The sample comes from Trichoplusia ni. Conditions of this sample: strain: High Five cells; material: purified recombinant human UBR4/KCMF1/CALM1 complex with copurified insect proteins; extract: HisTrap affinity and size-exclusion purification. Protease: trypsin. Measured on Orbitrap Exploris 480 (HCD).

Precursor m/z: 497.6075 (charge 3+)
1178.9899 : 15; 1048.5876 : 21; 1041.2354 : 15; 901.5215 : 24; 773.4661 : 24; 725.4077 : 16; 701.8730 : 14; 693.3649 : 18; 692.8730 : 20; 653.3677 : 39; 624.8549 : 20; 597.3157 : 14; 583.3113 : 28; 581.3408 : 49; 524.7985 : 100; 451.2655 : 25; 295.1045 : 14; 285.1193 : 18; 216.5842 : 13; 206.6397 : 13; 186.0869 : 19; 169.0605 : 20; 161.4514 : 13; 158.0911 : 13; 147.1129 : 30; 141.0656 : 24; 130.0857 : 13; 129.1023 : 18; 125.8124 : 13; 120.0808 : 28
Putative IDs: {"ANGSIFQGRSLNVK": 0.99}
PTMs: none
Chemical formula: C64H107N21O20
Calculated mass: 1489.8001 Da
Precursor mass error: +0.4 ppm
Matched intensity: 66%
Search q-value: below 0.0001
Protein: Nuclear receptor coactivator 5 (LOC113501070, A0A7E5WCI1)
Protein positions: 73-86
Protein's organism: Trichoplusia ni
Precursor neutral mass: 1489.801 Da
Order not fixed by the main ion series: A1-N2, G8-V13
Fragment ions: 147.1129: y1, 773.4661: y7, 901.5215: y8, 451.2655: y8++, 1048.5876: y9, 524.7985: y9++, 581.3408: y10++, 624.8549: y11++, 653.3677: y12++, 186.0869: b2, 129.1023: y1-H2O, 130.0857: y1-NH3, 701.8730: y13-NH3++, 169.0605: b2-NH3, 158.0911: a2, 120.0808: immonium F